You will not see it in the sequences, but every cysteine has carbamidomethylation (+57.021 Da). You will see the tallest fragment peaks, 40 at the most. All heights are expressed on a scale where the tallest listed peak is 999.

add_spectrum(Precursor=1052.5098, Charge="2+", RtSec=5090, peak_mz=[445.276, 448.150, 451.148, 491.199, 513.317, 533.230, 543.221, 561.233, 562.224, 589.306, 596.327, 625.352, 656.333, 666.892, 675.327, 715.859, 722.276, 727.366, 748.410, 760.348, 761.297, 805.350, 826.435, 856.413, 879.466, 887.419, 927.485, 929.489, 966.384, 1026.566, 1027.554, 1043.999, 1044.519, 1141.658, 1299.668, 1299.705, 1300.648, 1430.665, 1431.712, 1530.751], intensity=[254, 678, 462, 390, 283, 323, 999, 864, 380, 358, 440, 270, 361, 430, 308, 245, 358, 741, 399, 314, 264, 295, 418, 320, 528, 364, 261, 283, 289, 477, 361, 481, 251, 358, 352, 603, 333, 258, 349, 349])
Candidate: ACDTLLMCIVTVMNHGLR 99%
PTMs: only the fixed ones
Share of listed intensity explained: 37%
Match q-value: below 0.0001
Source protein: Inositol 1,4,5-trisphosphate-gated calcium channel ITPR3 (ITPR3, Q14573)
Position in protein: 2454-2471
Protein's organism: Homo sapiens
Fragment annotation:
* 448.150 = b_4
* 543.221 = b_5-H2O
* 561.233 = b_5
* 596.327 = y_5
* 715.859 = y_12^2+
* 727.366 = y_6
* 826.435 = y_7
* 879.466 = y_15^2+
* 927.485 = y_8
* 1043.999 = parent-NH3^2+
* 1299.668 = y_11

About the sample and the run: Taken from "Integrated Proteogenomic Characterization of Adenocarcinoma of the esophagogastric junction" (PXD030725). The biological material was derived from Homo sapiens. Sample details: material: esophagogastric junction tissue. Protease for the digest: trypsin. Spectra were acquired on autoflex.